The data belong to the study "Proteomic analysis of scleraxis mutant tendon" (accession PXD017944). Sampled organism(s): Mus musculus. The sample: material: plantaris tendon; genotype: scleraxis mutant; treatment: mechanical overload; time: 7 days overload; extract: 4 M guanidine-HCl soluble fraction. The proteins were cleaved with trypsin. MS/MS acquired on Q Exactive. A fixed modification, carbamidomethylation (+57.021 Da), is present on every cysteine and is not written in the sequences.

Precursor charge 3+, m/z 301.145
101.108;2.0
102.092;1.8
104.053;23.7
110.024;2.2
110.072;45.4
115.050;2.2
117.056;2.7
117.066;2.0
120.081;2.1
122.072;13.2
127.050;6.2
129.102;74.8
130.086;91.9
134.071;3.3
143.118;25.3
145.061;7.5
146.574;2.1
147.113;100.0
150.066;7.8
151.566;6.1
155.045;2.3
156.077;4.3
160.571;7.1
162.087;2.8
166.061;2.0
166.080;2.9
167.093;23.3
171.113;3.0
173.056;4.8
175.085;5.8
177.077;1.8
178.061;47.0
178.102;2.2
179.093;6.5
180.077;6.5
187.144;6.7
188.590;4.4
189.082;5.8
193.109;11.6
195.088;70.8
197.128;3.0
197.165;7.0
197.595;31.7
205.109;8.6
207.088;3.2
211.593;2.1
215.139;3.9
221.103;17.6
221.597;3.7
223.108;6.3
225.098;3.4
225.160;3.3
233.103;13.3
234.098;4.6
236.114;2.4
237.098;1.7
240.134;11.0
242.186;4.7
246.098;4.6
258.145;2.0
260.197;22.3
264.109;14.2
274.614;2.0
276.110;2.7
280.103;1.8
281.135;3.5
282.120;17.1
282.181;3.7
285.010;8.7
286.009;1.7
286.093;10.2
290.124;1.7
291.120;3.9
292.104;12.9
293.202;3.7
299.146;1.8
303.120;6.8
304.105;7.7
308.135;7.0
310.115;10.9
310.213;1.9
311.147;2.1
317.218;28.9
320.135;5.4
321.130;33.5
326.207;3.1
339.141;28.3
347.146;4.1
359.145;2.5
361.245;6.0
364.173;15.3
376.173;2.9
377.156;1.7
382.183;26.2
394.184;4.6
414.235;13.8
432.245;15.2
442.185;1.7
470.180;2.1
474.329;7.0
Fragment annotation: 101.108 is imm. K; 104.053 is imm. M; 110.072 is imm. H; 117.066 is int(SG-CO); 127.050 is int(SG-H2O); 129.102 is y1-H2O; 130.086 is y1-NH3; 143.118 is int(GL-CO); 145.061 is int(SG); 147.113 is y1; 167.093 is a2; 171.113 is int(GL); 173.056 is int(DG); 177.077 is b2-H2O; 195.088 is b2; 207.088 is int(HS-H2O); 225.098 is int(HS); 242.186 is y2-H2O; 260.197 is y2; 264.109 is b3-H2O; 282.120 is b3; 311.147 is a4; 317.218 is y3; 321.130 is b4-H2O; 339.141 is b4; 414.235 is y4-H2O; 432.245 is y4; 442.185 is a5; 470.180 is b5
Peptide matches: {"GHSGMDGLK": "very strong, 99%"}
Calculated mass: 900.4124 Da; Intensity explained: 59%; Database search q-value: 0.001; Species: Mus musculus; Observed mass: 900.413 Da